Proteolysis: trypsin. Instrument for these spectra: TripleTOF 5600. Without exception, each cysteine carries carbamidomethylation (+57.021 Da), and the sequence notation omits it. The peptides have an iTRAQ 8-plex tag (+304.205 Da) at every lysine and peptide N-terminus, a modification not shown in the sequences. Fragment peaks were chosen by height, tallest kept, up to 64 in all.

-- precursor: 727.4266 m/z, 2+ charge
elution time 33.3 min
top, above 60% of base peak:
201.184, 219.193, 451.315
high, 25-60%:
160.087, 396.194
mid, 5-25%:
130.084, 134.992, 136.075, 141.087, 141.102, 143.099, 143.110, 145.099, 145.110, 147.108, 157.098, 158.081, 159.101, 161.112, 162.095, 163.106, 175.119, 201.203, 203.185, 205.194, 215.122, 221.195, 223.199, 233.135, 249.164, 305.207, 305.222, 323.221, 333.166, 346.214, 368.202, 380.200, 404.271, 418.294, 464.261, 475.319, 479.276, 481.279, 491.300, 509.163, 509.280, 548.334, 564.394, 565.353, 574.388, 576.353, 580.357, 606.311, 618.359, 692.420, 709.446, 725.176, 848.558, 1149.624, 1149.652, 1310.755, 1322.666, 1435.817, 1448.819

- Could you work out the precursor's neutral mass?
  Multiplying (m/z − 1.00728) by 2 gives a neutral mass of 1452.839 Da.

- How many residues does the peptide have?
  7 amino acid residues.

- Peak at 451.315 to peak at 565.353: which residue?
  With a residue mass of 114.043, asparagine (N) matches the gap of 114.038.

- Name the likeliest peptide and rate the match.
  WDLGLNK
Match probability: 95%
Not ruled out: n/a

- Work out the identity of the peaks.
  305.207,whole tag
451.315,y1
491.300,b1
548.334,y2-NH3
565.353,y2
606.311,b2
848.558,y5